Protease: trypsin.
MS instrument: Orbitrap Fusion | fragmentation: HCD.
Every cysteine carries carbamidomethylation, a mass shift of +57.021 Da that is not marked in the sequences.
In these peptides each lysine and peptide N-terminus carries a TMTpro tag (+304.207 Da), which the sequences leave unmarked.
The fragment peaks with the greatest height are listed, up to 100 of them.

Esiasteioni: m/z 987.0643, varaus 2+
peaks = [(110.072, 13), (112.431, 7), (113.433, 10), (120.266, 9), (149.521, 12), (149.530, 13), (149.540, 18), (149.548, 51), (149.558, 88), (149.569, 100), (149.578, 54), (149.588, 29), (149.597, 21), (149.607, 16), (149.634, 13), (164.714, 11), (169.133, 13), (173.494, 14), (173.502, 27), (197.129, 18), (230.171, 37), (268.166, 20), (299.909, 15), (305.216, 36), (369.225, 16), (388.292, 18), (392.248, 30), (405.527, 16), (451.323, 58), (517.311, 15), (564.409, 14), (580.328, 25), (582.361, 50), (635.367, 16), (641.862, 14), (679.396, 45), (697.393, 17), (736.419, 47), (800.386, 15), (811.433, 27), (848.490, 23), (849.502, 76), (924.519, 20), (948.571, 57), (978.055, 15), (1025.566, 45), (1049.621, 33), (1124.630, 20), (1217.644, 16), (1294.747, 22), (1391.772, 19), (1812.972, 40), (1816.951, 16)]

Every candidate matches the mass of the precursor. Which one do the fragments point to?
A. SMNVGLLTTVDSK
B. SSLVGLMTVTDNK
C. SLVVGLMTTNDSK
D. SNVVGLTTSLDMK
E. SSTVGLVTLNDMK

(E)

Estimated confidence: secure
Peak assignments: 451.323 y1 +K, 582.361 y2 +M, 697.393 y3 +D, 811.433 y4 +N, 924.519 y5 +L, 1025.566 y6 +T, 1124.630 y7 +V, 1294.747 y9 +GL, 392.248 b1 +S, 580.328 b3 +ST, 679.396 b4 +V, 736.419 b5 +G, 849.502 b6 +L, 948.571 b7 +V, 1049.621 b8 +T, 1391.772 b11 +LND, 978.055 precursor-H2O^2+, 305.216 tag ion